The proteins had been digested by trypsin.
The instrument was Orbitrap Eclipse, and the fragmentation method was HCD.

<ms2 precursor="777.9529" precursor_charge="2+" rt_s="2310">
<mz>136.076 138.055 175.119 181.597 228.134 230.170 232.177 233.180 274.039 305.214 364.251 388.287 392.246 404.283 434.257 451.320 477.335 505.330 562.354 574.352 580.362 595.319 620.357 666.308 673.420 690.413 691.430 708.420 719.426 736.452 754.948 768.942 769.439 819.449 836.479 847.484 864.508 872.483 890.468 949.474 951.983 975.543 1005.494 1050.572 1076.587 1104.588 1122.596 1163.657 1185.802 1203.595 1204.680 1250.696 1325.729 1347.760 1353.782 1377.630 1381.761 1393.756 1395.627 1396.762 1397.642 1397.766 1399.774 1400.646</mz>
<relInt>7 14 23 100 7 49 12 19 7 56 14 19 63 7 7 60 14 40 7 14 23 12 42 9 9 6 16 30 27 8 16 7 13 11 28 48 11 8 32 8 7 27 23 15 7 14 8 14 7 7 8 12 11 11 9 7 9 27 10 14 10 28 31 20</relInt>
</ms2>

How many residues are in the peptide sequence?
Residue count: 8.

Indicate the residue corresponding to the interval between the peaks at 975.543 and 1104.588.
The difference is 129.045, which corresponds to glutamate (E), residue mass 129.043.

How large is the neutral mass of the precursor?
The neutral mass is 1553.891 Da, from (m/z − 1.00728) × 2.

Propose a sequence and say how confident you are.
[+304.2071]-SIS[+27.9949]VQQEK[+304.2071]
Reliability: 90%
Lower-ranked matches: none

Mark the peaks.
228.134,internal VQ
305.214,whole tag
364.251,a1
392.246,b1
451.320,y1
477.335,a2
505.330,b2
562.354,y2-H2O
580.362,y2
620.357,b3
690.413,y3-H2O
691.430,a4
708.420,y3
719.426,b4
768.942,parent-H2O^2+
769.439,parent-NH3^2+
819.449,y4-NH3
836.479,y4
847.484,b5
975.543,b6
1050.572,y6
1076.587,a7
1104.588,b7
1163.657,y7

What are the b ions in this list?
b1, b2, b3, b4, b5, b6 and b7.